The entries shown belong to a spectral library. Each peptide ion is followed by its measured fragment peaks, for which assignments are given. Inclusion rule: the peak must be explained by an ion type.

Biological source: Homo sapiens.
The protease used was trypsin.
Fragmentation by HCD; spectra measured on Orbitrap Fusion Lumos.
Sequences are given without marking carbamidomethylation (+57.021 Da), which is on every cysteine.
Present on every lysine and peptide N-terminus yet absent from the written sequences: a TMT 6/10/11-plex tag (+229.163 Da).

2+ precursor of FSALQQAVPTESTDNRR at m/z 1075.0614
(175.118 m/z, 59.8) (y1), (230.169 m/z, 36.6) (tag ion), (349.243 m/z, 9.5) (a1)
(377.237 m/z, 24.4) (b1), (428.235 m/z, 24.7) (y3-NH3), (445.261 m/z, 35.8) (y3)
(464.270 m/z, 25.4) (b2), (507.312 m/z, 9.9) (a3), (535.304 m/z, 41.6) (b3)
(620.395 m/z, 11.2) (a4), (648.389 m/z, 39.3) (b4), (730.351 m/z, 8.7) (y6-H2O)
(751.364 m/z, 7.1) (y13++), (776.448 m/z, 36.0) (b5), (904.503 m/z, 45.4) (b6)
(975.541 m/z, 76.5) (b7), (988.000 m/z, 21.7) (b16++), (1058.479 m/z, 26.1) (y9-NH3)
(1066.052 m/z, 100.0) (precursor-H2O++)
How sure: 99%

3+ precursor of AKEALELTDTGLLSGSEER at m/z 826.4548
(175.118 m/z, 18.2) (y1), (230.170 m/z, 45.5) (tag ion), (304.161 m/z, 9.9) (y2)
(394.258 m/z, 12.4) (b3++), (429.776 m/z, 28.6) (b4++), (486.317 m/z, 28.8) (b5++)
(550.839 m/z, 100.0) (b6++), (607.382 m/z, 32.2) (b7++), (657.907 m/z, 21.2) (b8++)
(664.291 m/z, 21.4) (y6), (671.431 m/z, 9.0) (internal KEAL), (706.411 m/z, 8.3) (b9-H2O++)
(715.420 m/z, 63.9) (b9++), (765.939 m/z, 13.4) (b10++), (777.377 m/z, 24.5) (y7)
(785.449 m/z, 15.4) (b11-H2O++), (794.453 m/z, 39.5) (b11++), (820.448 m/z, 23.4) (precursor-H2O+++)
(850.996 m/z, 15.4) (b12++), (947.487 m/z, 19.7) (y9), (1048.526 m/z, 34.6) (y10)
(1100.671 m/z, 11.5) (b6), (1163.562 m/z, 26.6) (y11), (1264.601 m/z, 16.7) (y12)
(1377.673 m/z, 8.2) (y13)
How sure: 99%

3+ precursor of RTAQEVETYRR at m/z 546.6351
(136.076 m/z, 13.3) (immonium Y), (175.119 m/z, 100.0) (y1), (230.168 m/z, 17.0) (tag ion)
(298.169 m/z, 16.9) (y4++), (408.233 m/z, 31.0) (b5++), (412.225 m/z, 18.5) (y6++)
(522.288 m/z, 16.5) (b7++), (522.791 m/z, 21.2) (b7++ iso1), (540.964 m/z, 89.8) (precursor-NH3+++)
(572.811 m/z, 16.1) (b8++), (669.389 m/z, 12.0) (b4-NH3), (707.348 m/z, 11.0) (y5-NH3)
(723.880 m/z, 10.3) (b10-NH3++), (724.380 m/z, 24.8) (y5), (732.391 m/z, 18.9) (b10++)
(798.430 m/z, 18.7) (b5-NH3), (815.455 m/z, 15.4) (b5)
How sure: 99%

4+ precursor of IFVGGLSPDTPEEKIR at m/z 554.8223
(120.080 m/z, 13.4) (immonium F), (175.118 m/z, 7.8) (y1), (213.086 m/z, 9.8) (internal PD)
(230.170 m/z, 13.9) (tag ion), (343.254 m/z, 17.3) (b1), (438.581 m/z, 22.2) (y9+++)
(452.278 m/z, 8.9) (y5++), (490.323 m/z, 35.7) (b2), (500.804 m/z, 31.4) (y6++)
(551.327 m/z, 80.0) (y7++), (589.391 m/z, 16.7) (b3), (599.834 m/z, 6.8) (y8-H2O++)
(608.841 m/z, 42.7) (y8++), (646.413 m/z, 20.4) (b4), (657.368 m/z, 100.0) (y9++)
(675.439 m/z, 5.6) (a5), (700.884 m/z, 39.9) (y10++), (703.435 m/z, 98.4) (b5)
(788.523 m/z, 11.4) (a6), (816.519 m/z, 25.7) (b6), (903.549 m/z, 10.7) (b7)
(1000.600 m/z, 12.6) (b8)
How sure: 99%